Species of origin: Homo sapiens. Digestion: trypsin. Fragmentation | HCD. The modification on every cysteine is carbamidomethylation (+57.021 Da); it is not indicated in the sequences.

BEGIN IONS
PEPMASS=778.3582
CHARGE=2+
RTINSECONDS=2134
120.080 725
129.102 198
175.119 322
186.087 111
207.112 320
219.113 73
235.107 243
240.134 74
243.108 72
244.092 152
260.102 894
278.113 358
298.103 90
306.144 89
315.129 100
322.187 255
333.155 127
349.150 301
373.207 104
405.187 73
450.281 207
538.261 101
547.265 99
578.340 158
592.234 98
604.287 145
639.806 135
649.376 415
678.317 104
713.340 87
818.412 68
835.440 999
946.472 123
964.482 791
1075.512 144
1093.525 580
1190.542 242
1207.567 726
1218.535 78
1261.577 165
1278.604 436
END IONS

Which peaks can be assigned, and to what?
835.440 → y7
260.102 → b2-H2O
964.482 → y8
1207.567 → y10
120.080 → imm F
1093.525 → y9
1278.604 → y11
649.376 → y5
278.113 → b2
175.119 → y1
349.150 → b3
322.187 → y2
1190.542 → y10-NH3
450.281 → y3
1261.577 → y11-NH3
578.340 → y4
244.092 → int NE
604.287 → y10 2+
1075.512 → y9-H2O
639.806 → y11 2+
333.155 → int FAN
946.472 → y8-H2O
186.087 → int AN
538.261 → y9-H2O 2+
315.129 → int ANE
547.265 → y9 2+
592.234 → b5
713.340 → y12 2+
219.113 → int FA
818.412 → y7-NH3

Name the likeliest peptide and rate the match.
{"[Carbamyl]-SFANEEGEAQKFR": "very high"}

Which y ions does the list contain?
y1, y2, y3, y4, y5, y7, y8, y9, y10, y11 and y12.

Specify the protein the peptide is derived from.
Antigen peptide transporter 1 (TAP1, Q03518), residues 379 to 391.

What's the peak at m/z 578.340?
The m/z 578.340 peak is y4, meaning the last 4 residues (QKFR), charge 1+.